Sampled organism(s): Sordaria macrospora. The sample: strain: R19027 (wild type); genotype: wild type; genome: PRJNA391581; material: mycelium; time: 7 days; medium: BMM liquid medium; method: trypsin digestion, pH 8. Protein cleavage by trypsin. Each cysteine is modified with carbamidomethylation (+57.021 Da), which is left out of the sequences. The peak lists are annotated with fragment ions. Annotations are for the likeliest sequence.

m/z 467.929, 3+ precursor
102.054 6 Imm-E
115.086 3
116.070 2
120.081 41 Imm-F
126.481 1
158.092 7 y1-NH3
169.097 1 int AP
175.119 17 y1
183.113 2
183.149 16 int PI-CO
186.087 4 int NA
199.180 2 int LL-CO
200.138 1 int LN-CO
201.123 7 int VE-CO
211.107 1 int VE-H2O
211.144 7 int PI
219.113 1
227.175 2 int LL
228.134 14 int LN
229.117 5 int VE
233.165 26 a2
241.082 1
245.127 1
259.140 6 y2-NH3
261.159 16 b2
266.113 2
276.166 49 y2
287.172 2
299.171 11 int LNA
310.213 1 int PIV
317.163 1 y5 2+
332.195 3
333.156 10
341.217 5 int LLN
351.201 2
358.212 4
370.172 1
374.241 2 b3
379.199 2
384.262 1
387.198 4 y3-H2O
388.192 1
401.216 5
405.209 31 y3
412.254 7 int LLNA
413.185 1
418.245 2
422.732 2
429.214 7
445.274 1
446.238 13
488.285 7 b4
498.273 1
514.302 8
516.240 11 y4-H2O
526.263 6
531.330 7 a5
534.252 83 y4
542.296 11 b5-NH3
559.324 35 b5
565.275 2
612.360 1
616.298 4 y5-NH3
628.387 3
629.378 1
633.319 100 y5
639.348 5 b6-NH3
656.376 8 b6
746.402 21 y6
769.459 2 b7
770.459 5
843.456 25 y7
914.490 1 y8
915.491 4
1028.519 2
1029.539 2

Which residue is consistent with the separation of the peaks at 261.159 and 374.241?
Between the peaks lies a gap of 113.082, matching leucine or isoleucine (L/I), for which the residue mass is 113.084.

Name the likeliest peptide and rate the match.
1) FLLNAPIVEETR | 0.99

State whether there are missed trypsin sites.
No.